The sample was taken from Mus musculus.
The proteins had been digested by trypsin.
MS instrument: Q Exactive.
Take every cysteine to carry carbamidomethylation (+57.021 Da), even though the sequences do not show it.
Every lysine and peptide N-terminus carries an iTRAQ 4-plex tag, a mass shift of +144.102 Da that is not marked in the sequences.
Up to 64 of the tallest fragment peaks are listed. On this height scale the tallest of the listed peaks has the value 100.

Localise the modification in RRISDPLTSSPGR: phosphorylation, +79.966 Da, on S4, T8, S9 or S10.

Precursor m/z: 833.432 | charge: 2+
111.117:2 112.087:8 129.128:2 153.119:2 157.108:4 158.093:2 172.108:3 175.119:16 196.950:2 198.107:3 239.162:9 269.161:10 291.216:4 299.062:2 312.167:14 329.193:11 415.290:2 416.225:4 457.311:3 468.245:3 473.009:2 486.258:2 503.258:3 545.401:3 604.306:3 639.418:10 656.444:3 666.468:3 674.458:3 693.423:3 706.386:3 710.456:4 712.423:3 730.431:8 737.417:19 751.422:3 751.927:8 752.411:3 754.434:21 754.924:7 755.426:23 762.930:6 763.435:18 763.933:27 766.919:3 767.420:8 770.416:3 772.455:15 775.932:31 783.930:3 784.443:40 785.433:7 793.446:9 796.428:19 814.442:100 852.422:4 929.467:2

Localized to S4: RRIS(ph)DPLTSSPGR. On the basis of y6 at 604.306, y8 at 814.442 and b5 at 852.422, the site that fits is S4, not T8. Agreement with y5 at 503.258, y8 at 814.442 and b5 at 852.422 is found for S4 but not for S9. The ion evidence from y4 at 416.225, y8 at 814.442 and b5 at 852.422 matches a modified S4 and not a modification on S10.

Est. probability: 0.99
Assigned peaks: y1 (175.119), y3 (329.193), y4 (416.225), y5 (503.258), y6 (604.306), y8 (814.442), y9 (929.467), b2 (457.311), b5 (852.422), y1-H2O (157.108), y1-NH3 (158.093), y3-NH3 (312.167), y8-H2O (796.428), b4-H3PO4 (639.418), precursor-H3PO4(2+) (784.443), internal-PLTSS (486.258), immonium R-NH3 (112.087)